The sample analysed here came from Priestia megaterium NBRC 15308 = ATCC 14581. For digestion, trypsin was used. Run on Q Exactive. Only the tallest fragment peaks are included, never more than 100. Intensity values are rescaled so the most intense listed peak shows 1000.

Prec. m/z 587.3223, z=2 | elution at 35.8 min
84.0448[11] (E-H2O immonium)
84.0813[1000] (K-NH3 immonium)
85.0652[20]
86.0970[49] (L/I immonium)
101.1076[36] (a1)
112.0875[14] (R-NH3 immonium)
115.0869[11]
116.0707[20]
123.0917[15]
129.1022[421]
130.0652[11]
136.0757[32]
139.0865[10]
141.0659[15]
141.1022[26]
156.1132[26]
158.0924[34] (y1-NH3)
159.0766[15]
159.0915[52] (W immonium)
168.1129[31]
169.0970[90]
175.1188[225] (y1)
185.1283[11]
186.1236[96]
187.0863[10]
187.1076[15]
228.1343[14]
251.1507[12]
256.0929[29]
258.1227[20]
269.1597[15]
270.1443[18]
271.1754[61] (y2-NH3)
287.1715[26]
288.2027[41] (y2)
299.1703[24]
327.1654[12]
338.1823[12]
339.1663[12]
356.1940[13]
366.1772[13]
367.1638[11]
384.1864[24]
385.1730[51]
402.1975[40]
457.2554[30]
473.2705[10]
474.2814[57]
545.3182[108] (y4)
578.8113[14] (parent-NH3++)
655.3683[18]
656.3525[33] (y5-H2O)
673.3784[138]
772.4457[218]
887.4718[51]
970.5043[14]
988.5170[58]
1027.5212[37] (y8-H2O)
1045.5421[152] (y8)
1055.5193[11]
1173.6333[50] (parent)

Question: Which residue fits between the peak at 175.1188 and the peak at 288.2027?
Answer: The two peaks differ by 113.0839; this matches leucine or isoleucine (L/I), residue mass 113.0841.

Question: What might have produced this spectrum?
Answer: KKQDEWALR
Estimated confidence: good
Alternative assignments: KKQDEAWLR - speculative
These differ by one swap of neighbours.

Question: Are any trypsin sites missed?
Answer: 2 skipped, after K1 and K2.

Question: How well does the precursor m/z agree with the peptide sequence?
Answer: Theoretical m/z = 587.3224, thus error = -0.1 ppm.